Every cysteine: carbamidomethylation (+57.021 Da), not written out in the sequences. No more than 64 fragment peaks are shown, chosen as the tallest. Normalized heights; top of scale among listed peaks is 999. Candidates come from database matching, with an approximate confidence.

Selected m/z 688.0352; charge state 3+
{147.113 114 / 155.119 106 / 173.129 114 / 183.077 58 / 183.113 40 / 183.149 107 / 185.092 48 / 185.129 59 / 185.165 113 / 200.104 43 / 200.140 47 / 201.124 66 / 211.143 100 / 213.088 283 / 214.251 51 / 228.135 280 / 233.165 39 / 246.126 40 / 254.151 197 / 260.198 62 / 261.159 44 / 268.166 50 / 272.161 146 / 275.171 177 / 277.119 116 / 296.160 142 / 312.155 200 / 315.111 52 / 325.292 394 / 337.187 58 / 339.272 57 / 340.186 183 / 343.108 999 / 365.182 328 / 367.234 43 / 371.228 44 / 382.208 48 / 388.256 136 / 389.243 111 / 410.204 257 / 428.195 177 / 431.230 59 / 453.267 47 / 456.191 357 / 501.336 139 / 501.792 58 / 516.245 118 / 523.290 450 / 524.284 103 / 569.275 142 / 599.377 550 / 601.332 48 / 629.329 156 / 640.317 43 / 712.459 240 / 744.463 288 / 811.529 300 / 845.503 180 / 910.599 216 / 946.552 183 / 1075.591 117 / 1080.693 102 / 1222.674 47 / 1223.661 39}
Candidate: (-17.03)-QACILASIFETTGSVLLGAK (99%)
Mods: cyclisation to pyroglutamate on the N-terminus | Mass error: +1.0 ppm | Measured neutral mass: 2061.084 Da
Fragment annotation:
{147.113 114 <y1> / 155.119 106 <?> / 173.129 114 <?> / 183.077 58 <b2> / 183.113 40 <?> / 183.149 107 <?> / 185.092 48 <?> / 185.129 59 <?> / 185.165 113 <?> / 200.104 43 <?> / 200.140 47 <y2-H2O> / 201.124 66 <y2-NH3> / 211.143 100 <?> / 213.088 283 <?> / 214.251 51 <?> / 228.135 280 <?> / 233.165 39 <?> / 246.126 40 <?> / 254.151 197 <LAS-H2O internal> / 260.198 62 <?> / 261.159 44 <?> / 268.166 50 <?> / 272.161 146 <LAS internal> / 275.171 177 <y3> / 277.119 116 <?> / 296.160 142 <?> / 312.155 200 <?> / 315.111 52 <a3> / 325.292 394 <?> / 337.187 58 <?> / 339.272 57 <?> / 340.186 183 <?> / 343.108 999 <b3> / 365.182 328 <?> / 367.234 43 <?> / 371.228 44 <y4-NH3> / 382.208 48 <?> / 388.256 136 <y4> / 389.243 111 <?> / 410.204 257 <?> / 428.195 177 <a4> / 431.230 59 <?> / 453.267 47 <?> / 456.191 357 <b4> / 501.336 139 <y5> / 501.792 58 <?> / 516.245 118 <?> / 523.290 450 <?> / 524.284 103 <?> / 569.275 142 <b5> / 599.377 550 <?> / 601.332 48 <?> / 629.329 156 <?> / 640.317 43 <b6> / 712.459 240 <?> / 744.463 288 <y8> / 811.529 300 <?> / 845.503 180 <y9> / 910.599 216 <?> / 946.552 183 <y10> / 1075.591 117 <y11> / 1080.693 102 <?> / 1222.674 47 <y12> / 1223.661 39 <?>}

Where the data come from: Biological source: Homo sapiens. The sample: material: cell line; strain: OVCAR3. The peptides result from digestion with trypsin. Acquired with HCD fragmentation.